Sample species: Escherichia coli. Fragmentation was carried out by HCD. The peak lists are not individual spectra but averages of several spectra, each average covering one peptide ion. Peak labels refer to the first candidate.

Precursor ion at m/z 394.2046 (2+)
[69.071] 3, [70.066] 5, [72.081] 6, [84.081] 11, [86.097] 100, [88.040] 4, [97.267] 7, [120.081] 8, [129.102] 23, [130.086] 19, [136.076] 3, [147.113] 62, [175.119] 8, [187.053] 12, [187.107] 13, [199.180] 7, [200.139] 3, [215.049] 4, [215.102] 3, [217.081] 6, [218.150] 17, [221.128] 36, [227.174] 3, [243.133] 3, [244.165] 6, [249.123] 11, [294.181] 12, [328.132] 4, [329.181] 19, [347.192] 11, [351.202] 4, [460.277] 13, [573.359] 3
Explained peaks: imm(L/I) 86.097, y_1+ 147.113, y_1-H2O+ 129.102, y_1-NH3+ 130.086, y_3-H2O+ 329.181, y_2+ 218.150, y_4+ 460.277, a_2+ 187.053, y_3+ 347.192, imm(K-NH3) 84.081, internal LI-CO 199.180, b_3+ 328.132, b_2+ 215.049, internal LI 227.174, internal IE 243.133, y_5+ 573.359, y_2-H2O+ 200.139
Top candidate: C[Pyro-carbamidomethyl]ALIEAK
Confidence: high, 99%
Modified residues: cyclised carbamidomethylation on C1
Matched intensity: 70%
Backbone bonds with an ion: 5 of 6
Residues whose order the peaks leave open: C1-A2